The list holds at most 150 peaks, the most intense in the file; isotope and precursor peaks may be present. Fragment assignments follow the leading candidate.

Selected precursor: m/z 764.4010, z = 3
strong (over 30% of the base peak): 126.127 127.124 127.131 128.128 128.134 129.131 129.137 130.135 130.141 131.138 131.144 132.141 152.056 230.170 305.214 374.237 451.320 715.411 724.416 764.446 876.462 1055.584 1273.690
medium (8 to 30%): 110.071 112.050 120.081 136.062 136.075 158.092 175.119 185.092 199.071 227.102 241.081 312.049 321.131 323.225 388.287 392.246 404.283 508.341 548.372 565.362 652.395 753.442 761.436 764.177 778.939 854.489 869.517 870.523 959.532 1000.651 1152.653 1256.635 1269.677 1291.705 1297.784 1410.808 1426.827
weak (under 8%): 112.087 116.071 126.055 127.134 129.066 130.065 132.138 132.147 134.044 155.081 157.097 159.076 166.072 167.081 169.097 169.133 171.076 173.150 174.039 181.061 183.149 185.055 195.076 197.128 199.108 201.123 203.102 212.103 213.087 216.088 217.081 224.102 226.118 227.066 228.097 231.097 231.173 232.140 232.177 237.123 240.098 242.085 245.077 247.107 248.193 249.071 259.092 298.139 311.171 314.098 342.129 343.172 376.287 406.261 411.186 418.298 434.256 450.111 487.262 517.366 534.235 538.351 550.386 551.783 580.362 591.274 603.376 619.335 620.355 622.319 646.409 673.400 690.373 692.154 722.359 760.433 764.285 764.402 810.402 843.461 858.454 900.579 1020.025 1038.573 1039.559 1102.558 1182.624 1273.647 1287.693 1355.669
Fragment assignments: 451.32: y1, 508.34: y2, 565.36: y3, 652.40: y4, 753.44: y5, 854.49: y6, 404.28: b1, 517.37: b2, 646.41: b3, 761.44: b4, 876.46: b5, 1102.56: b7, 858.45: b5-H2O, 1256.64: b9-H2O, 376.29: a1, 764.40: precursor 3+, 298.14: internal-PEA, 342.13: internal-DPE, 136.08: imm Y, 305.21: intact tag, 126.13: reporter, 127.12: reporter, 127.13: reporter, 127.13: reporter, 128.13: reporter, 128.13: reporter, 129.13: reporter, 129.14: reporter, 130.14: reporter, 130.14: reporter, 131.14: reporter, 131.14: reporter, 132.14: reporter, 132.14: reporter, 132.15: reporter
Match: (tmtpro)-VLEDDPEATYTTSGGK(tmtpro), 0.99
Molecular formula: C87[13C]14H161N19[15N]4O36 | Theoretical neutral mass: 2290.1826 Da | Bond coverage: 12 of 15 | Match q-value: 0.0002 | Species: Mus musculus | Neutral mass: 2290.181 Da | Stretches of unproven order: P6-E7, A8-Y10

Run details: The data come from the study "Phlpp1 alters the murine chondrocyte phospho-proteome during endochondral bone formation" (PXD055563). This sample is of Mus musculus origin. The sample: material: chondrocytes; extract: phosphopeptide enriched (Fe-NTA); fraction: 06. Proteins were proteolysed with trypsin. The instrument in this experiment was Orbitrap Fusion Lumos.